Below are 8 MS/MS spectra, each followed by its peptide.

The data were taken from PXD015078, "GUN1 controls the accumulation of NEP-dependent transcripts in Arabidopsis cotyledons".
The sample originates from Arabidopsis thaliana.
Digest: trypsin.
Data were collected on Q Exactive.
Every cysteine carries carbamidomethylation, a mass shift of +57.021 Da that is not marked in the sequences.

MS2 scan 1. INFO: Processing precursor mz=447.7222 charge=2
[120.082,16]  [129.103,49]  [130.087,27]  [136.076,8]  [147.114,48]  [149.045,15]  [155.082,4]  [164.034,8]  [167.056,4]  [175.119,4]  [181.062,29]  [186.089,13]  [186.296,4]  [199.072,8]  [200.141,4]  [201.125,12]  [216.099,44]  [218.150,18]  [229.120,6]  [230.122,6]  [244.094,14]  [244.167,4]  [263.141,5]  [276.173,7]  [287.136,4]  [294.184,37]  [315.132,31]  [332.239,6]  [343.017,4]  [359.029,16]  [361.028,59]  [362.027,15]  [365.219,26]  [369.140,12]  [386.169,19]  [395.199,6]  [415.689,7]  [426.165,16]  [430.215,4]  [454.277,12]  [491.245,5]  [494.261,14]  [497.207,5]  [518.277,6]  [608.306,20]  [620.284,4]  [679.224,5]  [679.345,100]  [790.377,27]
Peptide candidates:
#1 SQANEAFK (0.99)
PTMs: none
Theoretical neutral mass: 893.4243 Da
Precursor error: +6.2 ppm
Annotated peaks: immonium F 120.082; y1-H2O 129.103; y1-NH3 130.087; y1 147.114; AN internal 186.089; b2-NH3 199.072; b2 216.099; NE internal 244.094; y2-H2O 276.173; b3 287.136; y2 294.184; ANE internal 315.132; y3 365.219; ANEA internal 386.169; y7-H2O++ 395.199; y4 494.261; y5 608.306; y6 679.345; y7-NH3 790.377

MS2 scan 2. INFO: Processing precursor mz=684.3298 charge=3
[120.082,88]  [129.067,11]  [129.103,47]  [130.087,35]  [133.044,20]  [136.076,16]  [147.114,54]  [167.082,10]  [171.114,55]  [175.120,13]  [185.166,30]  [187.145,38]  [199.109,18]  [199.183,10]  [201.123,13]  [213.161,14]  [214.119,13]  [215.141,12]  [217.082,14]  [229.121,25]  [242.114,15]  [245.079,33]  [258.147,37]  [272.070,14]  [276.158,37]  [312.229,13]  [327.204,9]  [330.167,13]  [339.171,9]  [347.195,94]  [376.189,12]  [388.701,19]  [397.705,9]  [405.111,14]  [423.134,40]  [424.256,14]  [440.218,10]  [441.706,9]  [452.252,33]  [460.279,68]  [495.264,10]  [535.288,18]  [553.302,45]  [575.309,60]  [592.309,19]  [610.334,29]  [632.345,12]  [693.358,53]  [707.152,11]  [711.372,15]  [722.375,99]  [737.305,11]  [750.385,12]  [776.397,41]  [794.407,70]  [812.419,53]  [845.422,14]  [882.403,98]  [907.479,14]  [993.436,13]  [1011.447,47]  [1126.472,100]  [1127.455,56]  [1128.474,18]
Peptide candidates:
#1 TPPSGIGTTLDECFDIAEK (0.95)
PTMs: only the fixed ones
Theoretical neutral mass: 2049.9565 Da
Precursor error: +5.4 ppm
Annotated peaks: immonium F 120.082; y1-H2O 129.103; y1-NH3 130.087; immonium C(cam) 133.044; y1 147.114; a2 171.114; TL-CO internal 187.145; b2 199.109; LD-CO internal 201.123; TL internal 215.141; DE-CO internal 217.082; LD internal 229.121; PSG internal 242.114; DE internal 245.079; y2-H2O 258.147; y2 276.158; y3-NH3 330.167; PPSG internal 339.171; y3 347.195; FDI internal 376.189; DEC internal 405.111; CFD internal 423.134; b5 440.218; y7++ 441.706; PPSGI internal 452.252; y4 460.279; b6-H2O 535.288; b6 553.302; y5 575.309; b7-H2O 592.309; b8-H2O 693.358; b8 711.372; y6 722.375; b9-H2O 794.407; b9 812.419; y7 882.403; y8-H2O 993.436; y8 1011.447; y9 1126.472

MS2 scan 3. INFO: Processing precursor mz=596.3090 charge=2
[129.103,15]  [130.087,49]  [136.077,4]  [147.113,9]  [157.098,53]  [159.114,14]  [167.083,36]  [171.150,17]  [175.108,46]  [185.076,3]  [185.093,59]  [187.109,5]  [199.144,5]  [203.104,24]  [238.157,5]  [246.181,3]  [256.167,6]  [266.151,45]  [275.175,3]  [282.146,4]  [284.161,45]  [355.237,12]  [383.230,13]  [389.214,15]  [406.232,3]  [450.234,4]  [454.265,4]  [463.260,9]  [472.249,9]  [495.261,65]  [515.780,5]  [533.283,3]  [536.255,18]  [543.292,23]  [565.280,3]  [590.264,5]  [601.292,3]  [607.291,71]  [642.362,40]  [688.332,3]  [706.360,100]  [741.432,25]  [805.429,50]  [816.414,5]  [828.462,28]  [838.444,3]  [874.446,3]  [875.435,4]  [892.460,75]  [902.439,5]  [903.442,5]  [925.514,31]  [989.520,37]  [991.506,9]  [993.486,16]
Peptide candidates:
#1 TTPSVVAM[Oxidation]NQK (0.99)
PTMs: oxidation on M8
Theoretical neutral mass: 1190.5965 Da
Precursor error: +5.8 ppm
Annotated peaks: y1-H2O 129.103; y1-NH3 130.087; y1 147.113; SV-CO internal 159.114; VV-CO internal 171.150; a2 175.108; b2-H2O 185.093; SV internal 187.109; VV internal 199.144; b2 203.104; PSV-H2O internal 266.151; y2 275.175; b3-H2O 282.146; PSV internal 284.161; PSVV internal 383.230; y3 389.214; y9-CH4SO++ 463.260; y9++ 495.261; y4 536.255; y5-CH4SO 543.292; y5-NH3 590.264; y5 607.291; y6-CH4SO 642.362; y6 706.360; y7-CH4SO 741.432; y7 805.429; y8-CH4SO 828.462; y8-H2O 874.446; y8-NH3 875.435; y8 892.460; y9-CH4SO 925.514; y9 989.520

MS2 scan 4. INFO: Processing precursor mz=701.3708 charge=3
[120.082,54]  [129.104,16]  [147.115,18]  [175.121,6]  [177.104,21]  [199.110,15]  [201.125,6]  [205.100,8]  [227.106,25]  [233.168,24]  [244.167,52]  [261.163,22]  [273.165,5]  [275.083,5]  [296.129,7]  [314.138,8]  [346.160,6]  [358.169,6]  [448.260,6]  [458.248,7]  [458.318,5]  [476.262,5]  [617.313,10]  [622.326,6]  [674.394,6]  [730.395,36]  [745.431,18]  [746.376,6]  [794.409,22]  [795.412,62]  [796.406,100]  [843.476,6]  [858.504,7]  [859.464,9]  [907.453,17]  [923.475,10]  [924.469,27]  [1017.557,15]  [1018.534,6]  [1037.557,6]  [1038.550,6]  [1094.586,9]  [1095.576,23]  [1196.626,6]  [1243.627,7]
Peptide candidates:
#1 IFVEELGAPESSLLNCVPK (0.90)
PTMs: only the fixed ones
Theoretical neutral mass: 2101.0765 Da
Precursor error: +6.7 ppm
Annotated peaks: immonium F 120.082; y1-H2O 129.104; y1 147.115; a2 233.168; y2 244.167; b2 261.163; PES-H2O internal 296.129; PES internal 314.138; y5 617.313; y11++ 622.326; y6 730.395; y7 843.476; b8 859.464; y9 1017.557; y11 1243.627

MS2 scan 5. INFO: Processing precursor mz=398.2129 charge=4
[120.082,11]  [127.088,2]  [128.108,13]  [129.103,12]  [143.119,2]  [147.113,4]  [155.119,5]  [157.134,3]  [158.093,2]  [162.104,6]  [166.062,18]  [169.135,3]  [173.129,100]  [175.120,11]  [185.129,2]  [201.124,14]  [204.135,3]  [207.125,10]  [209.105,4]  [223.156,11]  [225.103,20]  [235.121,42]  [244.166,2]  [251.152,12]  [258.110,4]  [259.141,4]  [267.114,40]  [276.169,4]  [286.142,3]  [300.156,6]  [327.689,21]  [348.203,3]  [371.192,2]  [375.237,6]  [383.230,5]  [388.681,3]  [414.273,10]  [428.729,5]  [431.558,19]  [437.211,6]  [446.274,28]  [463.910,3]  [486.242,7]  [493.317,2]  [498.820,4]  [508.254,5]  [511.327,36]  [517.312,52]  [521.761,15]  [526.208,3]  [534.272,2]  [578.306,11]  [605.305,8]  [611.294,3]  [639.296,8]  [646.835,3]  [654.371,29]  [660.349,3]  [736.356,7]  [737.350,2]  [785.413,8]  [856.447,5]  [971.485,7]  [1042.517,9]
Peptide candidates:
#1 TVPHLADAMHAAVTR (0.99)
PTMs: none
Theoretical neutral mass: 1588.8144 Da
Precursor error: +5.1 ppm
Annotated peaks: LA-CO internal 157.134; y1-NH3 158.093; a2 173.129; y1 175.120; LA internal 185.129; b2 201.124; PH-CO internal 207.125; HA internal 209.105; HL-CO internal 223.156; PH internal 235.121; HL internal 251.152; ADA internal 258.110; y2-NH3 259.141; y2 276.169; LAD internal 300.156; y6++ 327.689; PHL internal 348.203; LADA internal 371.192; y3 375.237; y8++ 428.729; y12+++ 431.558; y4 446.274; y13+++ 463.910; y9++ 486.242; y5 517.312; y10++ 521.761; PHLAD internal 534.272; y11++ 578.306; PHLADA internal 605.305; y12++ 646.835; y6 654.371; y7 785.413; y8 856.447; y9 971.485; y10 1042.517

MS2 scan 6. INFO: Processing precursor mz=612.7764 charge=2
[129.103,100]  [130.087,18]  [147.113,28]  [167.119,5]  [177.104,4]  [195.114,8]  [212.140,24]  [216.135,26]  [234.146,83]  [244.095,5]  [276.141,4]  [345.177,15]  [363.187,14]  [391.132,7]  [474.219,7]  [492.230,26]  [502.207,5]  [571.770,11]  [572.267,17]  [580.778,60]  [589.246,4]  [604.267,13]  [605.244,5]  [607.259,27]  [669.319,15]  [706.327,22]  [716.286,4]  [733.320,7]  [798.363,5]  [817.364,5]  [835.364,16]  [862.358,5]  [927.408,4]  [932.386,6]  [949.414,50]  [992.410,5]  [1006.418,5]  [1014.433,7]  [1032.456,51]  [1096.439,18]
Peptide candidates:
#1 KM[Oxidation]NEVDEESK (0.99)
PTMs: oxidation on M2
Theoretical neutral mass: 1223.5340 Da
Precursor error: +3.5 ppm
Annotated peaks: y1-H2O 129.103; y1-NH3 130.087; y1 147.113; b2-CH4SO 212.140; y2-H2O 216.135; y2 234.146; NE internal 244.095; b2 276.141; y3-H2O 345.177; y3 363.187; M[Oxidation]NE internal 391.132; y4-H2O 474.219; y4 492.230; p-CH4SO++ 580.778; y5-H2O 589.246; p-NH3++ 604.267; y5 607.259; b6-CH4SO 669.319; y6 706.327; b6-NH3 716.286; b6 733.320; b7-CH4SO 798.363; y7-H2O 817.364; y7 835.364; b7 862.358; b8-CH4SO 927.408; y8-NH3 932.386; y8 949.414; b9-CH4SO 1014.433; y9-CH4SO 1032.456; y9 1096.439

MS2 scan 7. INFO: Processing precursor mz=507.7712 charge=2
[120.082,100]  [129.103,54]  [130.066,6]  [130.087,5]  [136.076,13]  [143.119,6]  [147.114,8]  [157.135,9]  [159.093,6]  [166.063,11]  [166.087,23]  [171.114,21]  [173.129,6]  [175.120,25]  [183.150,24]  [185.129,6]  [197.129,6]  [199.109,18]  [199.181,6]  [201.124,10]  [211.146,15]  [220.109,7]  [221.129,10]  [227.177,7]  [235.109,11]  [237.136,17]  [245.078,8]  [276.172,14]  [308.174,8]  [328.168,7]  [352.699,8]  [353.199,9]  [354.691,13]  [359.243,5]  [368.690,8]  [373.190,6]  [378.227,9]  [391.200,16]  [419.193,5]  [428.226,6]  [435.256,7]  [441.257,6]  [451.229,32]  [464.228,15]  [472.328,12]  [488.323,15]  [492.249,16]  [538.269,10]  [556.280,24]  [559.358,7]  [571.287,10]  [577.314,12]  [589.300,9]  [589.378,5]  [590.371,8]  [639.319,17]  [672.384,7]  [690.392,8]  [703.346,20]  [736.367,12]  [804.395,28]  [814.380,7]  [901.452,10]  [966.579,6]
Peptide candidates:
#1 LPTFKDFF (0.98)
PTMs: none
Theoretical neutral mass: 1013.5222 Da
Precursor error: +5.5 ppm
Source protein: Probable desiccation-related protein LEA14 (LEA14, O03983)
Protein's organism: Arabidopsis thaliana
Annotated peaks: immonium F 120.082; y1 166.087; a2 183.150; b2 211.146; FKD internal 391.200; b4-H2O 441.257; y7++ 451.229; TFKD internal 492.249; y4-H2O 538.269; y4 556.280; PTFKD internal 589.300; y5 703.346; PTFKDF internal 736.367; y6 804.395; y7 901.452

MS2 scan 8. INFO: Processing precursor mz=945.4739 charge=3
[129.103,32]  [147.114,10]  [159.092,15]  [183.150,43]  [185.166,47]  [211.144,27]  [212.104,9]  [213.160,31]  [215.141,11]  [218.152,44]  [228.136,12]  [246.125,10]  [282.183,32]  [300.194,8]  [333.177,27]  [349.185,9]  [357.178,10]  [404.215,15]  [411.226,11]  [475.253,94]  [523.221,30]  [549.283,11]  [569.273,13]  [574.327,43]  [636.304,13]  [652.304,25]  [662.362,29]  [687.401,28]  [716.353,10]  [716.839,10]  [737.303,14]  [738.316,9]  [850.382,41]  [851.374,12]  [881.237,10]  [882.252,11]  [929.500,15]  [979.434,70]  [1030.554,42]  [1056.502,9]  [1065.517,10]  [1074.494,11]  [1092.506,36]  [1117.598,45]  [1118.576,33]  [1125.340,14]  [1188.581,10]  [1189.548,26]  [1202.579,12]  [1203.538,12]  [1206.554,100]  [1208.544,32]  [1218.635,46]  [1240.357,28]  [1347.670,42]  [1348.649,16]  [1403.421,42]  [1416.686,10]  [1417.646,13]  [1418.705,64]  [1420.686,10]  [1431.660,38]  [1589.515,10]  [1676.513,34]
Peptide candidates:
#1 KTDCTMLEINPLAETSTNQLVAADAK (0.99)
PTMs: only the fixed ones
Theoretical neutral mass: 2833.3838 Da
Precursor error: +5.7 ppm
Annotated peaks: y1-H2O 129.103; y1 147.114; PL-CO internal 183.150; LV-CO internal 185.166; PL internal 211.144; NP internal 212.104; LV internal 213.160; y2 218.152; IN internal 228.136; PLA internal 282.183; y3 333.177; EIN internal 357.178; y4 404.215; PLAE internal 411.226; y5 475.253; y6 574.327; b11++ 652.304; y7 687.401; b6 737.303; b7 850.382; y9 929.500; b8 979.434; y10 1030.554; b19-H2O++ 1065.517; b19++ 1074.494; b9 1092.506; y11 1117.598; b10 1206.554; y12 1218.635; y13 1347.670; b12 1416.686; y14 1418.705